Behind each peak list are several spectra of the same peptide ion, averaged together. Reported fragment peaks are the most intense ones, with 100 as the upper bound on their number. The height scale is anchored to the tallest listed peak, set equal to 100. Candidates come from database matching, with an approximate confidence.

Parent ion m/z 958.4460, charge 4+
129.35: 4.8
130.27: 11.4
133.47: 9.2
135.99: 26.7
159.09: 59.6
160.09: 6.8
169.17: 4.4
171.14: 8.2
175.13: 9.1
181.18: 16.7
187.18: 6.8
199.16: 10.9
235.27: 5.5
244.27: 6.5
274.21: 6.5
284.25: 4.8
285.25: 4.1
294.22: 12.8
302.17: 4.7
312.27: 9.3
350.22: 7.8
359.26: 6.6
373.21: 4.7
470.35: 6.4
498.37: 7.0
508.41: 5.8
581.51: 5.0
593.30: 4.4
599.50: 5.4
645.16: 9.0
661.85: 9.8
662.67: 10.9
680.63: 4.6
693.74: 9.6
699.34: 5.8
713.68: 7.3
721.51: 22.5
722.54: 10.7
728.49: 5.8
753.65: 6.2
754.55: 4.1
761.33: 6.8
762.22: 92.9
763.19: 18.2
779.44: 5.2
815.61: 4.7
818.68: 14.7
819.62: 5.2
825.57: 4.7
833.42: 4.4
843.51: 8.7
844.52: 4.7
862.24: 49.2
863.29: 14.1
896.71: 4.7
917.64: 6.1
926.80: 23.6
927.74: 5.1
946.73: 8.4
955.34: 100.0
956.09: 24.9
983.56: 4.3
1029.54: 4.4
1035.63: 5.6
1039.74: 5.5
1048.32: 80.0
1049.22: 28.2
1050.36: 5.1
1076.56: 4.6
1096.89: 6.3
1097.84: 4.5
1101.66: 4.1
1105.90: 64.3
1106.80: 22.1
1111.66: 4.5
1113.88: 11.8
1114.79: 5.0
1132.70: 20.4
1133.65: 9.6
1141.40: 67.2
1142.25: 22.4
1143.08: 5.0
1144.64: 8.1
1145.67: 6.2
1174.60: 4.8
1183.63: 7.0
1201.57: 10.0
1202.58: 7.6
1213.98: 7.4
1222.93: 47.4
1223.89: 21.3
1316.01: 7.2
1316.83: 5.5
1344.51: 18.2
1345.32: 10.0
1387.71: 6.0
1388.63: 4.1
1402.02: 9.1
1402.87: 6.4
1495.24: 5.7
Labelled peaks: 135.99: imm. Y, 159.09: imm. W, 171.14: a2, 175.13: y1, 181.18: b2-18, 199.16: b2, 284.25: a3, 294.22: b3-18, 312.27: b3, 498.37: b4, 599.50: b5, 645.16: y12^2, 721.51: y7, 722.54: y7+i, 728.49: b6, 762.22: y14^2, 818.68: y15^2, 843.51: b7, 844.52: b7+i, 862.24: y16^2, 926.80: y17^2, 955.34: y18^2, 1029.54: b8, 1035.63: y10, 1048.32: y19^2, 1105.90: y20^2, 1132.70: y11, 1133.65: y11+i, 1141.40: y21^2, 1144.64: b9, 1145.67: b9+i, 1201.57: b10, 1202.58: b10+i, 1222.93: y22^2, 1344.51: y24^2, 1387.71: b11, 1388.63: b11+i, 1402.02: y25^2
Best candidate: PTIWTEDWDGWYADWGESLPHRPAQDSAFAVAR
Confidence in the match: near certain, 99%
Chemical formula: C176H240N46O52
Explained intensity: 64%
Cleavages seen: 23 of 32

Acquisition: The biological material was derived from Zea mays. Peptide fragmentation: HCD. Fragment m/z values are accurate only to about 0.5.